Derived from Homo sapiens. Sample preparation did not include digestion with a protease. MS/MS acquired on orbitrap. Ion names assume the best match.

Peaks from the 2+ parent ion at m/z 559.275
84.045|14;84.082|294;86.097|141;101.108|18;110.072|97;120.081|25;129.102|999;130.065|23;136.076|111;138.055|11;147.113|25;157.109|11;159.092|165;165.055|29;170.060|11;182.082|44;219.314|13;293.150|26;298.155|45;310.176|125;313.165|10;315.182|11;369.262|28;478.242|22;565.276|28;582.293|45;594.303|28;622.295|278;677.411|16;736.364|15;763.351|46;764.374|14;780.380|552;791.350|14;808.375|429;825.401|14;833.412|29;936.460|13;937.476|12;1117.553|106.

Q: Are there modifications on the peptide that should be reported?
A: No, none to report.

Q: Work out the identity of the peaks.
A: y1 = 182.082, y2 = 310.176, b4 = 478.242, b5 = 565.276, b6 = 622.295, b7 = 808.375, y2-NH3 = 293.150, b3-H2O = 313.165, b7-NH3 = 791.350, a6 = 594.303, a7 = 780.380, imm K-NH3 = 84.082, imm K = 101.108, imm F = 120.081, imm Y = 136.076, imm W = 159.092

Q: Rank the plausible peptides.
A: RSSFSGWKY [99%]